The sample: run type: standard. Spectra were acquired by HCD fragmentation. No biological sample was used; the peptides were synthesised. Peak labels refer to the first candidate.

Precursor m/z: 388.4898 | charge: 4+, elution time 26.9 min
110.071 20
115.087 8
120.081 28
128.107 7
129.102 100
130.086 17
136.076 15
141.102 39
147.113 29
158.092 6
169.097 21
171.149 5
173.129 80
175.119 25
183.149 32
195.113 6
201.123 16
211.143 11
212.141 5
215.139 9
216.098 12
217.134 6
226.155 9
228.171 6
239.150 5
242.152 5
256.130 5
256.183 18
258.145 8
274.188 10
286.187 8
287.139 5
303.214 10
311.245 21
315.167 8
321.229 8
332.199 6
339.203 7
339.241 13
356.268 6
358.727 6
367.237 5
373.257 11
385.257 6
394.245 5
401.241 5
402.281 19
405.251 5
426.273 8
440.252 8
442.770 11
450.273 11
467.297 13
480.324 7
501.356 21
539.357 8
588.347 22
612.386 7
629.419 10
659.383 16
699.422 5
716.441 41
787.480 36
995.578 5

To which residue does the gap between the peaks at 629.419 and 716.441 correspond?
Peak-to-peak difference 87.022; matches serine (S), residue mass 87.032.

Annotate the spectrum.
y1 147.113
y2 303.214
y3 402.281
y4 501.356
y5 629.419
y6 716.441
y6++ 358.727
y7 787.480
y7++ 394.245
y8++ 442.770
b2 201.123
b4 426.273
b5 539.357
y1-H2O 129.102
y1-NH3 130.086
y2-NH3 286.187
y3-NH3 385.257
y5-NH3 612.386
y6-NH3 699.422
y9-NH3 995.578
a2 173.129
internal-PAS 256.130
internal-SQV 315.167
internal-PIQ 339.203
internal-IKP 339.241
internal-KPIQ 467.297

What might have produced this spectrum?
SIKPIQPASQVVRK
Certainty: 99%

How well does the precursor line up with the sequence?
Calc. m/z 388.4899, error -0.2 ppm.

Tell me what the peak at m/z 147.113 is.
m/z 147.113 is assigned as y1, that is, the last residue (K), charge 1+.